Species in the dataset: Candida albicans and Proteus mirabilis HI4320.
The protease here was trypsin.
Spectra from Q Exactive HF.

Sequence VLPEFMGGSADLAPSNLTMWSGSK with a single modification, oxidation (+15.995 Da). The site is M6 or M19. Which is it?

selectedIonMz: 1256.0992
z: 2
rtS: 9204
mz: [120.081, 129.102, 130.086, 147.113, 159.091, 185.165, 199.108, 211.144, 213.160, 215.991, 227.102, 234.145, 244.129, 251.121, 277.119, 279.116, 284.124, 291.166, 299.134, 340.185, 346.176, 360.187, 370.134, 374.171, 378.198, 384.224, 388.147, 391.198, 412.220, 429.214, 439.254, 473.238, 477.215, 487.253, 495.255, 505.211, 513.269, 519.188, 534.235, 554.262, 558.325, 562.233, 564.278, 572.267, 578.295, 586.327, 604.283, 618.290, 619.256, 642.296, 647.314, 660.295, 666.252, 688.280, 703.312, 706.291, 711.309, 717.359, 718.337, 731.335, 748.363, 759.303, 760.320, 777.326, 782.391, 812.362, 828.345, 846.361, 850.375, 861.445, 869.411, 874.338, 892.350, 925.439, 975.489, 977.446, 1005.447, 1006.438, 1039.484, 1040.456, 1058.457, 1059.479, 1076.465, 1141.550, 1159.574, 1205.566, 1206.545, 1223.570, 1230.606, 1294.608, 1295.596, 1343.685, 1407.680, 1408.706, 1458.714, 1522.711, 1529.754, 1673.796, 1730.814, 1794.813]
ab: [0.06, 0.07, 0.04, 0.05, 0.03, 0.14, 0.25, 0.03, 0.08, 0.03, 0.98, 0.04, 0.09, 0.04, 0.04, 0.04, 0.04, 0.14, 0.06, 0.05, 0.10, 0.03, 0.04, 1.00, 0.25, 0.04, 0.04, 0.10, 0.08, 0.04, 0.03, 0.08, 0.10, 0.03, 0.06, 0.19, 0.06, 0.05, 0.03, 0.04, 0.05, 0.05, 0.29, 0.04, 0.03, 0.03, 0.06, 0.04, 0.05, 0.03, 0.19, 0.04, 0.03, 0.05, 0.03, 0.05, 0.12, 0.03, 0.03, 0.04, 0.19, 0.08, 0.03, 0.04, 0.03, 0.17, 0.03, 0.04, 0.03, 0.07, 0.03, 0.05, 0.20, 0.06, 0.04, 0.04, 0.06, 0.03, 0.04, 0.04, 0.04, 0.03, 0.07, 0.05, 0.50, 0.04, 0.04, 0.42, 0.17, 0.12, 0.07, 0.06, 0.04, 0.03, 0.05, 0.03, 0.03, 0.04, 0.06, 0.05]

On the basis of y6 at 711.309, y7 at 812.362 and y11 at 1223.570, the site that fits is M19, not M6. The modification lies on M19, hence VLPEFMGGSADLAPSNLTM[+15.9949]WSGSK.

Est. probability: 99%
Interpreted peaks: 147.113 y1; 234.145 y2; 291.166 y3; 378.198 y4; 564.278 y5; 711.309 y6; 812.362 y7; 925.439 y8; 1039.484 y9; 1223.570 y11; 1294.608 y12; 1407.680 y13; 1522.711 y14; 869.411 y17 2+; 1794.813 y18; 1206.545 y23 2+; 213.160 b2; 439.254 b4; 586.327 b5; 717.359 b6; 129.102 y1-H2O; 130.086 y1-NH3; 360.187 y4-H2O; 647.314 y6-CH4SO; 748.363 y7-CH4SO; 861.445 y8-CH4SO; 975.489 y9-CH4SO; 1159.574 y11-CH4SO; 1205.566 y11-H2O; 1230.606 y12-CH4SO; 1343.685 y13-CH4SO; 1458.714 y14-CH4SO; 1529.754 y15-CH4SO; 185.165 a2; 558.325 a5; 299.134 int. PSN; 340.185 int. LPE; 374.171 int. PEF; 412.220 int. PSNL; 487.253 int. LPEF; 505.211 int. PEFM; 513.269 int. PSNLT; 562.233 int. PEFMG; 619.256 int. PEFMGG; 120.081 imm. F; 159.091 imm. W